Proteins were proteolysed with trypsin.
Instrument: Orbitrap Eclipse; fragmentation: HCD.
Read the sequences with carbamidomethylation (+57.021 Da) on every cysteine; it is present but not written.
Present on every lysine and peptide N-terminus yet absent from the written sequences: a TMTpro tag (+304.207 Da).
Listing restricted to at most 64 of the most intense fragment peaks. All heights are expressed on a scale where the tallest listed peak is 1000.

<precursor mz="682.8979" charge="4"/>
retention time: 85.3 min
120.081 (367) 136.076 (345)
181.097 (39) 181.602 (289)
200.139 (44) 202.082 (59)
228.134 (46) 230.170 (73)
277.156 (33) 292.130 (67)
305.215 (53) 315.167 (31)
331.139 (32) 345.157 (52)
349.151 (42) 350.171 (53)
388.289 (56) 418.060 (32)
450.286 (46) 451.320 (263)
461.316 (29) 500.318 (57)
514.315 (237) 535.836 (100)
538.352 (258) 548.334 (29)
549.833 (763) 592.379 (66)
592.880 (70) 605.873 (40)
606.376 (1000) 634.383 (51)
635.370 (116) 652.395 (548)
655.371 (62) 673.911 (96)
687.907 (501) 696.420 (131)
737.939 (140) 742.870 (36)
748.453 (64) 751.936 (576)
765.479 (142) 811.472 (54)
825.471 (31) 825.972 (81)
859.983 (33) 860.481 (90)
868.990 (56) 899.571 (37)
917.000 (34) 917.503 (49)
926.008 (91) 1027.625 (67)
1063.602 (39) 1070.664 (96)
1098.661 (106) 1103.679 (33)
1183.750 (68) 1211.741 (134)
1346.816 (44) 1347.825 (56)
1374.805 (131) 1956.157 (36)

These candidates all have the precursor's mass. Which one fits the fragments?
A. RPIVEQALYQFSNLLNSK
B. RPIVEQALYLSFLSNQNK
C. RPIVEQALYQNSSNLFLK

Chosen: A (RPIVEQALYQFSNLLNSK). Matched b and y ion counts: 19 for A, 12 for B and 13 for C.

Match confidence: almost certain, 99%
Matched peaks: 606.376 b(8)++, 549.833 b(7)++, 751.936 b(10)++, 652.395 y(3), 687.907 b(9)++, 120.081 immonium F, 136.076 immonium Y, 451.320 y(1), 538.352 y(2), 514.315 b(6)++, 765.479 y(4), 1211.741 b(8), 1374.805 b(9), 635.370 y(3)-NH3, 1098.661 b(7), 1070.664 a(7), 926.008 b(13)++, 860.481 b(12)-NH3++, 1183.750 a(8), 1027.625 b(6), 292.130 int. YQ, 748.453 y(4)-NH3, 202.082 int. SN, 868.990 b(12)++, 1347.825 a(9) isotope, 305.215 whole tag, 634.383 y(3)-H2O, 917.503 b(13)-NH3++, 228.134 int. NL, 450.286 b(5)++, 1346.816 a(9), 200.139 int. NL-CO, 349.151 int. FSN, 899.571 b(5), 917.000 b(13)-H2O++, 859.983 b(12)-H2O++, 277.156 int. LY, 331.139 int. FSN-H2O, 315.167 int. SNL, 825.471 b(11)++, 461.316 b(1)